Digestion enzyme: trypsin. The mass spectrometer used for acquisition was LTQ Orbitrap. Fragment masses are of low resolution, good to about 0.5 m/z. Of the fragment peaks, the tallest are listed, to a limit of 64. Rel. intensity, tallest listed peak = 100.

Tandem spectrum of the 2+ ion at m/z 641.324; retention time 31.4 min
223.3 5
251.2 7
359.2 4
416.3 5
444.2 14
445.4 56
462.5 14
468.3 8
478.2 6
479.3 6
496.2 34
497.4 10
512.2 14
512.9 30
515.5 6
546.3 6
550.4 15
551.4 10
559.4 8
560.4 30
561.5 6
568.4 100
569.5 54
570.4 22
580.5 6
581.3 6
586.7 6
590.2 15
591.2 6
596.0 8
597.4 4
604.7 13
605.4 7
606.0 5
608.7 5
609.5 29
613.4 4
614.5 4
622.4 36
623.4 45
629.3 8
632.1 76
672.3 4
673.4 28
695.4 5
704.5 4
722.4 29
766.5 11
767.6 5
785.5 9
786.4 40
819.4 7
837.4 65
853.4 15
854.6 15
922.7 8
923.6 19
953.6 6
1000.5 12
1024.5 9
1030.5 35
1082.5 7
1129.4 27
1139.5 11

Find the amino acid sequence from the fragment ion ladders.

The precursor's neutral mass is 1280.633 Da, given m/z 641.324 and charge 2+.

Reading the y ions from the C-terminus, with water plus a proton (19.018) as the start:
y ion 445.4: +426.4 = a gap, not read here
y ion 560.4: +115.0 = D
y ion 673.4: +113.0 = L/I
y ion 786.4: +113.0 = L/I
y ion 923.6: +137.2 = H
y ion 1024.5: +100.9 = T
y ion 1139.5: +115.0 = D
Beyond the last y ion, up to the whole peptide (MH+): 142.1 = a gap consistent with A + A

b ladder from the N-terminus, baseline proton = 1.007:
b ion 359.2: +358.2 = a gap, not read here
b ion 496.2: +137.0 = H
b ion 609.5: +113.3 = L/I
b ion 722.4: +112.9 = L/I
b ion 837.4: +115.0 = D
b ion 1000.5: +163.1 = Y
b ion 1129.4: +128.9 = E
Last b -> MH+ - H2O (whole peptide): 134.2 = a gap, not read here

These steps get as far as <142.1>DTHLLDYE<134.2>, leaving the gaps open. Each L may be isoleucine.

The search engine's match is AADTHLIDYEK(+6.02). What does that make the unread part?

142.1 = AA (calculated 142.074)
134.2 = K(+6.02) (calculated 134.115)
Calculated mass 1280.634 Da; observed 1280.633 Da.

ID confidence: very high, 99%
Labelled peaks:
359.2  b4
445.4  y3
462.5  y7^2
468.3  a5
478.2  b5-18
496.2  b5
497.4  b5 13C
512.9  y8^2
560.4  y4
561.5  y4 13C
606.0  y10^2
609.5  b6
632.1  p-18^2
673.4  y5
704.5  b7-18
722.4  b7
786.4  y6
819.4  b8-18
837.4  b8
923.6  y7
1000.5  b9
1024.5  y8
1129.4  b10
1139.5  y9